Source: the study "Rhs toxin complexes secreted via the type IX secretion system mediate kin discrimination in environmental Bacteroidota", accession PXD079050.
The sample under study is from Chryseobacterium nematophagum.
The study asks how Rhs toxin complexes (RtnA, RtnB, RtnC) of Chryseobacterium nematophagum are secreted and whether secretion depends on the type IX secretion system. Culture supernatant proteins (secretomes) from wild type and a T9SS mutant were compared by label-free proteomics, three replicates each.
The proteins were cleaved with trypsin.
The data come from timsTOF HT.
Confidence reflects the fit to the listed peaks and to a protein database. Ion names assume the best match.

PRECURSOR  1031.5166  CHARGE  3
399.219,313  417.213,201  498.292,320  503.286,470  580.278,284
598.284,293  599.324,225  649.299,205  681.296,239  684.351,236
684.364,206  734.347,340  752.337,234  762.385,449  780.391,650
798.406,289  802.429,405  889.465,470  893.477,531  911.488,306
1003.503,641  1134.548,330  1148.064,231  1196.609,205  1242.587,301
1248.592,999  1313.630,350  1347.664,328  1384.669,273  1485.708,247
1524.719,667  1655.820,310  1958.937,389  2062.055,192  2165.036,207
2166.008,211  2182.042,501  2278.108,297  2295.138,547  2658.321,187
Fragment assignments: 417.213 -> b4-H2O, 503.286 -> y4, 580.278 -> b5-H2O, 598.284 -> b5, 780.391 -> b7-H2O, 798.406 -> b7, 802.429 -> y7, 889.465 -> y8, 893.477 -> b8-H2O, 911.488 -> b8, 1003.503 -> y9, 1134.548 -> y10, 1148.064 -> y21²⁺, 1248.592 -> y11, 1347.664 -> y12, 2165.036 -> y20-NH3, 2182.042 -> y20, 2278.108 -> y21-NH3, 2295.138 -> y21, 2658.321 -> y24
Best candidate: SVTFYSILGTQVANYTVNMNSGEINIEK (confidence 90%)
Modified residues: none; Formula: C136H214N34O46S; Monoisotopic mass: 3091.5172 Da; Mass error: +3.5 ppm; Backbone bonds with an ion: 11 of 27; Residues the ladder does not order: S1-F4, S6-I7, G9-T16, G22-I24, N25-K28